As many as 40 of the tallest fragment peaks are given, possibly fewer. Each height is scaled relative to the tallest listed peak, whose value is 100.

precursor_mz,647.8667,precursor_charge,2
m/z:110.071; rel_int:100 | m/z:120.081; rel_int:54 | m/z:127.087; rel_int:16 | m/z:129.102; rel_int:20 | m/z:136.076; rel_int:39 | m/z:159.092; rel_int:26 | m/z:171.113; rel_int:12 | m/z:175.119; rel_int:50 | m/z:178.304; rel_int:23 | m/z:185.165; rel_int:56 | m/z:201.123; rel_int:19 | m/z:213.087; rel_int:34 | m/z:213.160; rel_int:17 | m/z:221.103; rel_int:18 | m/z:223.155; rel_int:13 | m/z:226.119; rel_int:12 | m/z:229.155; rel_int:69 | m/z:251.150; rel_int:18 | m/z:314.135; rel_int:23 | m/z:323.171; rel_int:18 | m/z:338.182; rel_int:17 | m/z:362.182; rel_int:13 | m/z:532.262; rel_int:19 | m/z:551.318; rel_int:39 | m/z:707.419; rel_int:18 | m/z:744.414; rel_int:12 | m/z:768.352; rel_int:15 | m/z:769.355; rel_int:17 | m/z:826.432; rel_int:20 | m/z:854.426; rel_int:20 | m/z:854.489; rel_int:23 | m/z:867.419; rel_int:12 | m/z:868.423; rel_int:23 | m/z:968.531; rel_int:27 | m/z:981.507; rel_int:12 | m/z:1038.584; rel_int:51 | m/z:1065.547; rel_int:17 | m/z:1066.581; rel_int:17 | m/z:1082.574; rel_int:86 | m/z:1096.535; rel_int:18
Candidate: IVNNFRPPQPL
Confidence: 0.99
Calculated monoisotopic mass: 1293.7194 Da | Matched intensity: 47% | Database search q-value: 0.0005 | Protein match: Carbonic anhydrase (O3P69_014274, A0AAW0TB33) | Precursor neutral mass: 1293.719 Da | Termini: one end was not made by the enzyme | Stretches of unproven order: I1-V2, P7-Q9, P10-L11
Fragment annotation: 229.155 -> y2, 551.318 -> y5, 707.419 -> y6, 854.489 -> y7, 968.531 -> y8, 1082.574 -> y9, 213.160 -> b2, 744.414 -> b6, 1066.581 -> b9, 1065.547 -> y9-NH3, 185.165 -> a2, 1038.584 -> a9, 323.171 -> internal PPQ, 532.262 -> internal NNFR, 120.081 -> imm F

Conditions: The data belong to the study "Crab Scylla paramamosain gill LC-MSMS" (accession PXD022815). Species sampled: Scylla paramamosain. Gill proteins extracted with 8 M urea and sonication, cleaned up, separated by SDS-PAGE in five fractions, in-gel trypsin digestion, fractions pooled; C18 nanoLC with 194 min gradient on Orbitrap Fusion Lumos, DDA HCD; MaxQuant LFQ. Proteolysis: trypsin. Which instrument and fragmentation? Orbitrap Fusion Lumos and HCD.